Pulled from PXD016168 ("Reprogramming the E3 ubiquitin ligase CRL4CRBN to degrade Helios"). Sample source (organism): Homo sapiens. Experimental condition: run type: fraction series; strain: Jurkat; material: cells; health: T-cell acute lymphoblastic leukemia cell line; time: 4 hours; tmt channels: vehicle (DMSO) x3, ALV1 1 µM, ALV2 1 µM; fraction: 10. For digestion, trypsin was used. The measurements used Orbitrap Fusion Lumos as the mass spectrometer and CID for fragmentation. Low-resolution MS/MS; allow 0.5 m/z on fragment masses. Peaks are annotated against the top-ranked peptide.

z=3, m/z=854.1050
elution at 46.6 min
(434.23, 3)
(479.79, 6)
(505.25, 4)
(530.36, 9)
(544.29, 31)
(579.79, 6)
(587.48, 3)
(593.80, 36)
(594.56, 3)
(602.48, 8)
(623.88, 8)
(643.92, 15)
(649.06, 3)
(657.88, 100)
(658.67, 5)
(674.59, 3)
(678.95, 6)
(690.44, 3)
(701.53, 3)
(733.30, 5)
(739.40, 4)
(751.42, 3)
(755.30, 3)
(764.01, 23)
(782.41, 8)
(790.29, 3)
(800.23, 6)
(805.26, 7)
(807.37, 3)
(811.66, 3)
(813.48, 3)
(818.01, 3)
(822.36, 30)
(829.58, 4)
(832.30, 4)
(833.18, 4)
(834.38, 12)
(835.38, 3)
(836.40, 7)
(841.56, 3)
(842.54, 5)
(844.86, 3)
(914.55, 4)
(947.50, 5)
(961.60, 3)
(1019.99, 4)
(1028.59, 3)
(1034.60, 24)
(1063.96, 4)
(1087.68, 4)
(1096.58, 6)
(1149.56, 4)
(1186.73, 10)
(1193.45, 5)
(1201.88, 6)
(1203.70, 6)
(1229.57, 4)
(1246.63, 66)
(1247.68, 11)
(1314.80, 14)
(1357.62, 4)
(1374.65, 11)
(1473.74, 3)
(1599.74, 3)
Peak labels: y3 (434.23) | b4(2+) (479.79) | y4 (505.25) | b5(2+) (544.29) | b1 (587.48) | b6(2+) (593.80) | y11(2+) (623.88) | b7(2+) (657.88) | b2 (701.53) | y6 (733.30) | b9(2+) (764.01) | b10(2+) (807.37) | y7 (834.38) | y7 13C (835.38) | b12(2+) (914.55) | y8 (947.50) | b14(2+) (1028.59) | y9 (1034.60) | b5 (1087.68) | y10 (1149.56) | b6 (1186.73) | y11-NH3 (1229.57) | y11 (1246.63) | y11 13C (1247.68) | b7 (1314.80) | y12-NH3 (1357.62) | y12 (1374.65) | y13 (1473.74)
Top hit: (tmt)-K(tmt)NPC(cam)EVQPDSLTNNAC(cam)VR [99%]
Modifications: a TMT 6/10/11-plex tag on the N-terminus, a TMT 6/10/11-plex tag on K1, carbamidomethylation on C4 and carbamidomethylation on C16; Elemental formula: C100[13C]8H180N30[15N]2O35S2; Theoretical neutral mass: 2559.2939 Da; From protein: SUMO-specific isopeptidase USPL1 (USPL1, Q5W0Q7); Residues: 1032-1049; Precursor neutral mass: 2559.293 Da